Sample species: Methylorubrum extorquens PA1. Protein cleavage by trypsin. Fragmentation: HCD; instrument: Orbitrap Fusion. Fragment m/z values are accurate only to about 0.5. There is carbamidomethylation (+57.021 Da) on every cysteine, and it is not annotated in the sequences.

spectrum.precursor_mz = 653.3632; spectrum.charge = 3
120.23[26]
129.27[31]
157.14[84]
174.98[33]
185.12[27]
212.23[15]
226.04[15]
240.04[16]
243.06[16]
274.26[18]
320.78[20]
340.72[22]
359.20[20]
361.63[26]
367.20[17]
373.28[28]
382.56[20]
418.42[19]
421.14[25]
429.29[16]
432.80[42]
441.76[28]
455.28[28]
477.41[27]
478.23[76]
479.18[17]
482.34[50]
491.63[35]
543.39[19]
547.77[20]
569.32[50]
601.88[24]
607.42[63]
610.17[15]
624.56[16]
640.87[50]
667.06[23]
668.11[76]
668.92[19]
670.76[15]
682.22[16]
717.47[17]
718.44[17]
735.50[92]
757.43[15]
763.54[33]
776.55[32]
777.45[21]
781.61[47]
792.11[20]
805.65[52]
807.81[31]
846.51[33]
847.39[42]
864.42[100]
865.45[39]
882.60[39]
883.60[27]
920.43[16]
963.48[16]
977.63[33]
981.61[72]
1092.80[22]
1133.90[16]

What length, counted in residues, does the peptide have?
The peptide is 17 residues long.

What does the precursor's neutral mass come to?
Neutral mass: 1957.068 Da; formula: (m/z − 1.00728) × 3.

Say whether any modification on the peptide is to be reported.
No modification to report.

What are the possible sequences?
TPIREALTVLEQEGFVR
Assignment confidence: 99%
Lower-ranked matches: -

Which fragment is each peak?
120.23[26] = F immonium
129.27[31] = ?
157.14[84] = y(1)-H2O
174.98[33] = y(1)
185.12[27] = ?
212.23[15] = ?
226.04[15] = ?
240.04[16] = ?
243.06[16] = ?
274.26[18] = y(2)
320.78[20] = ?
340.72[22] = ?
359.20[20] = ?
361.63[26] = ?
367.20[17] = ?
373.28[28] = ?
382.56[20] = ?
418.42[19] = ?
421.14[25] = y(3)
429.29[16] = ?
432.80[42] = y(7) 2+ or b(8)-H2O 2+
441.76[28] = b(8) 2+
455.28[28] = ?
477.41[27] = ?
478.23[76] = y(4)
479.18[17] = y(4) isotope
482.34[50] = ?
491.63[35] = b(9) 2+
543.39[19] = ?
547.77[20] = b(10) 2+
569.32[50] = ?
601.88[24] = ?
607.42[63] = y(5)
610.17[15] = ?
624.56[16] = ?
640.87[50] = ?
667.06[23] = ?
668.11[76] = ?
668.92[19] = ?
670.76[15] = ?
682.22[16] = ?
717.47[17] = y(6)-H2O
718.44[17] = y(6)-NH3
735.50[92] = y(6)
757.43[15] = ?
763.54[33] = b(7)-H2O
776.55[32] = ?
777.45[21] = ?
781.61[47] = b(7)
792.11[20] = ?
805.65[52] = ?
807.81[31] = ?
846.51[33] = ?
847.39[42] = ?
864.42[100] = y(7)
865.45[39] = y(7) isotope
882.60[39] = b(8)
883.60[27] = b(8) isotope
920.43[16] = ?
963.48[16] = ?
977.63[33] = y(8)
981.61[72] = b(9)
1092.80[22] = ?
1133.90[16] = ?

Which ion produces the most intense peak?
m/z 864.42 is assigned as y(7), that is, the last 7 residues (EQEGFVR), charge 1+.

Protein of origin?
Transcriptional regulator, GntR family (TK0001_4912, A0A2N9AVZ8), residues 78 to 94; the same sequence is also encoded elsewhere (other genes: 1).

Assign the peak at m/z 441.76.
The signal at m/z 441.76 corresponds to b(8) 2+, namely the first 8 residues (TPIREALT), charge 2+.